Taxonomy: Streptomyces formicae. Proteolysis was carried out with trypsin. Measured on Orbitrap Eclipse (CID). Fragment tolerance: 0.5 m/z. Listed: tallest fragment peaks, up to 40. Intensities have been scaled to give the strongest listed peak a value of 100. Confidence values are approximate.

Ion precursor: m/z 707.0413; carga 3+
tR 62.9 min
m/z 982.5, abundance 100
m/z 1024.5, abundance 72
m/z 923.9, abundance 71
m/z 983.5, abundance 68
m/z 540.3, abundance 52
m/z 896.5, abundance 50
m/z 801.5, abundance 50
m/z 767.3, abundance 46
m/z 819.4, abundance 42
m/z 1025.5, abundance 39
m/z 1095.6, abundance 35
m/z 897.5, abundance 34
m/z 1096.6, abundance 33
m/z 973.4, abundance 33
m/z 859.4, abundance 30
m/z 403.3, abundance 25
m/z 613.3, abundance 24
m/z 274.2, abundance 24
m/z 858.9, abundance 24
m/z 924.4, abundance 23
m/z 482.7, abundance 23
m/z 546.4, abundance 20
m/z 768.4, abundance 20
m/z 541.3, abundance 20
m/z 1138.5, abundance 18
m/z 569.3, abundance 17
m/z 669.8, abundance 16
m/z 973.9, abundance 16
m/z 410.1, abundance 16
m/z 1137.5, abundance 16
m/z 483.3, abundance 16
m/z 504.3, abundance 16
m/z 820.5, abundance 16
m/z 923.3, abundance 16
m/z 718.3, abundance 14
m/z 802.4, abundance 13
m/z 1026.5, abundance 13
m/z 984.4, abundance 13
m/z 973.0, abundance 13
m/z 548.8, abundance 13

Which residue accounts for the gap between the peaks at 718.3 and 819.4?
For a gap of 101.1, the match is threonine (T), with residue mass 101.0.

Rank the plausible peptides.
[TMTpro]-LQGDTYIQENIHEVR
Reliability: 0.99

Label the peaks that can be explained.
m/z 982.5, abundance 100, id b6
m/z 1024.5, abundance 72, id y8
m/z 923.9, abundance 71, id b13²⁺
m/z 983.5, abundance 68, id b6 M+1
m/z 540.3, abundance 52, id y4
m/z 896.5, abundance 50, id y7
m/z 801.5, abundance 50, id ?
m/z 767.3, abundance 46, id y6
m/z 819.4, abundance 42, id b5
m/z 1025.5, abundance 39, id y8 M+1
m/z 1095.6, abundance 35, id b7
m/z 897.5, abundance 34, id y7 M+1
m/z 1096.6, abundance 33, id ?
m/z 973.4, abundance 33, id b14²⁺
m/z 859.4, abundance 30, id b12²⁺
m/z 403.3, abundance 25, id y3
m/z 613.3, abundance 24, id ?
m/z 274.2, abundance 24, id y2
m/z 858.9, abundance 24, id ?
m/z 924.4, abundance 23, id ?
m/z 482.7, abundance 23, id ?
m/z 546.4, abundance 20, id b2
m/z 768.4, abundance 20, id y6 M+1
m/z 541.3, abundance 20, id y4 M+1
m/z 1138.5, abundance 18, id ?
m/z 569.3, abundance 17, id y9²⁺
m/z 669.8, abundance 16, id ?
m/z 973.9, abundance 16, id ?
m/z 410.1, abundance 16, id ?
m/z 1137.5, abundance 16, id y9
m/z 483.3, abundance 16, id ?
m/z 504.3, abundance 16, id ?
m/z 820.5, abundance 16, id b5 M+1
m/z 923.3, abundance 16, id ?
m/z 718.3, abundance 14, id b4
m/z 802.4, abundance 13, id ?
m/z 1026.5, abundance 13, id ?
m/z 984.4, abundance 13, id ?
m/z 973.0, abundance 13, id ?
m/z 548.8, abundance 13, id ?